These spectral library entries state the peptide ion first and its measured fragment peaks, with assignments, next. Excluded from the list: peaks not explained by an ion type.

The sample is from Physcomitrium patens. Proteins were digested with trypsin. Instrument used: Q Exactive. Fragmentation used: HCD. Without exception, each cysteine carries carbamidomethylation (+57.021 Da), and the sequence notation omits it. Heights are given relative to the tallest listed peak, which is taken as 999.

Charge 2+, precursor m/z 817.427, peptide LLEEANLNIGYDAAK
102.06 (241) [imm. E]
129.10 (248) [y1-H2O]
147.11 (296) [y1]
199.18 (999) [a2]
201.12 (228) [y2-NH3]
227.18 (558) [b2]
624.30 (270) [y6]
737.38 (330) [y7]
851.43 (383) [y8]
1078.56 (257) [y10]
1149.60 (284) [y11]
How sure: firm, 99%

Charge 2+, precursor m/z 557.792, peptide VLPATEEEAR
141.10 (410) [int(PA-CO)]
169.10 (360) [int(PA)]
175.12 (114) [y1]
185.16 (617) [a2]
213.16 (249) [b2]
246.16 (242) [y2]
270.14 (113) [int(PAT)]
442.71 (255) [y8-H2O^2+]
451.71 (999) [y8^2+]
734.33 (561) [y6]
805.37 (451) [y7]
902.43 (710) [y8]
How sure: firm, 99%

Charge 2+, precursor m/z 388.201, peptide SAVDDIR
131.08 (999) [a2]
158.09 (37) [y1-NH3]
159.08 (333) [b2]
175.12 (271) [y1]
187.11 (35) [int(VD-CO)]
215.10 (50) [int(VD)]
271.18 (37) [y2-NH3]
288.20 (955) [y2]
403.23 (167) [y3]
518.26 (308) [y4]
617.33 (447) [y5]
688.36 (44) [y6]
How sure: firm, 99%

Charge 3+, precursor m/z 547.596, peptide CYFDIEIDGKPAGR
102.06 (84) [imm. E]
120.08 (406) [imm. F]
133.04 (354) [a1]
136.08 (189) [imm. Y]
186.12 (110) [int(GK)]
201.12 (320) [int(DI-CO)]
215.14 (176) [int(IE-CO)]
229.12 (185) [int(DI)]
243.13 (131) [int(IE)]
263.10 (99) [int(FD)]
296.11 (999) [a2]
324.10 (285) [b2]
358.16 (130) [int(DIE)]
376.19 (142) [int(FDI)]
400.23 (727) [y4]
407.24 (81) [y8^2+]
471.75 (224) [y9^2+]
505.23 (126) [int(FDIE)]
528.30 (113) [y10^2+]
528.80 (131) [y10^2+ isotope]
585.35 (298) [y6]
659.34 (222) [y12^2+]
700.37 (477) [y7]
813.45 (217) [y8]
942.50 (175) [y9]
How sure: firm, 99%